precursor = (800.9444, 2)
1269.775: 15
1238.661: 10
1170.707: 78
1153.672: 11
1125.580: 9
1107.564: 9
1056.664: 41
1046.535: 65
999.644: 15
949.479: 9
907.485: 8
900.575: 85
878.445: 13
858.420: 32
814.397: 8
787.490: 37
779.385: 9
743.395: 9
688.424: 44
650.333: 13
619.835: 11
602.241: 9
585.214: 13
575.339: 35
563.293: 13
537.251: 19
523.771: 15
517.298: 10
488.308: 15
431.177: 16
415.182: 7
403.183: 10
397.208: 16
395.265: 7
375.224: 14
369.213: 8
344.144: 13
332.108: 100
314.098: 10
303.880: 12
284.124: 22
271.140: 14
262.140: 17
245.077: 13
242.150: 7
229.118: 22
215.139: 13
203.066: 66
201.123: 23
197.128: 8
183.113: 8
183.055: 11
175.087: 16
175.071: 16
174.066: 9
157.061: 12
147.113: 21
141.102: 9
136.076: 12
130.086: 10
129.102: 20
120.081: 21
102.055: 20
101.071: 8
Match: SDQ(deam)VNGVLVLSLLDK - 0.99
PTMs: deamidation on Q3 | Formula: C70H121N17O25 | Theoretical neutral mass: 1599.8720 Da | Precursor error: +1.4 ppm | Intensity explained: 63% | Bond coverage: 13 of 14 | Protein match: Caveolae-associated protein 1 (CAVIN1, Q6NZI2) | Location: 46-60
Marked peaks:
147.11,y1 +K
262.14,y2 +D
375.22,y3 +L
488.31,y4 +L
575.34,y5 +S
688.42,y6 +L
787.49,y7 +V
900.58,y8 +L
999.64,y9 +V
1056.66,y10 +G
1170.71,y11 +N
1269.78,y12 +V
203.07,b2 +SD
332.11,b3 +Q(deam)
431.18,b4 +V
602.24,b6 +NG
814.40,b8 +VL
129.10,y1-H2O
130.09,y1-NH3
1153.67,y11-NH3
314.10,b3-H2O
585.21,b6-NH3
175.07,a2
403.18,a4
183.11,int. LS-H2O
201.12,int. LS
229.12,int. Q(deam)V
245.08,int. DQ(deam)
271.14,int. VNG
344.14,int. DQ(deam)V

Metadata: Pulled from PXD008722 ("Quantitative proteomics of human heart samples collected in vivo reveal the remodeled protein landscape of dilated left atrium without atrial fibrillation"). The sample originates from Homo sapiens. Conditions of this sample: material: right atrium biopsy; clinical group: mitral valve regurgitation; fraction: 9. Peptides were generated by digestion with trypsin. Instrument = Q Exactive; fragmentation = HCD.